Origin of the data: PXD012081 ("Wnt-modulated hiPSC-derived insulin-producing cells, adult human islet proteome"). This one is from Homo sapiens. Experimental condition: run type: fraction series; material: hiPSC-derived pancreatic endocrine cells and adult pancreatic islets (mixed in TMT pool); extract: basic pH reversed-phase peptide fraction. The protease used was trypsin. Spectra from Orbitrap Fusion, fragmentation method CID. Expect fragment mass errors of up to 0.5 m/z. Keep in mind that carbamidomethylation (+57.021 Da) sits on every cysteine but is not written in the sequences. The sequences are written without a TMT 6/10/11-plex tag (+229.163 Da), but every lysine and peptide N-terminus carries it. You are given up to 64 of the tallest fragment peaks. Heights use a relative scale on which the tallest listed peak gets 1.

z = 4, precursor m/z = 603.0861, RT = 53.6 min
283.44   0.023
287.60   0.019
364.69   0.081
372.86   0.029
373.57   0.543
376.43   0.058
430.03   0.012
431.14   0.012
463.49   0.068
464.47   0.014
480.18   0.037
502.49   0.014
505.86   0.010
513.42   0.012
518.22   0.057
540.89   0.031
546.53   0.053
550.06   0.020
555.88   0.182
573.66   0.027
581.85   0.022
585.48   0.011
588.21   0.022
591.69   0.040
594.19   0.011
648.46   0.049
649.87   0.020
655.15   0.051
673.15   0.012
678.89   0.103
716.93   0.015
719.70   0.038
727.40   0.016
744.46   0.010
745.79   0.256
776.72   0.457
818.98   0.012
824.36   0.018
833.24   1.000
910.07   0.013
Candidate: KQAEETYENIPGQSK
Confidence: secure
Mods: only the fixed ones
Monoisotopic mass: 2408.3156 Da
Mass error: -0.1 ppm
Bond coverage: 8 of 14
From protein: Importin-5 (IPO5, O00410)
Protein positions: 27-41
Organism: Homo sapiens
Residues the ladder does not order: K1-Y7
Peak assignments: 833.24 -> b_10++, 373.57 -> y_5++, 776.72 -> b_9++, 745.79 -> y_5, 463.49 -> y_2, 376.43 -> y_1, 655.15 -> b_7++, 648.46 -> y_4, 591.69 -> y_3, 719.70 -> b_8++, 464.47 -> y_2 13C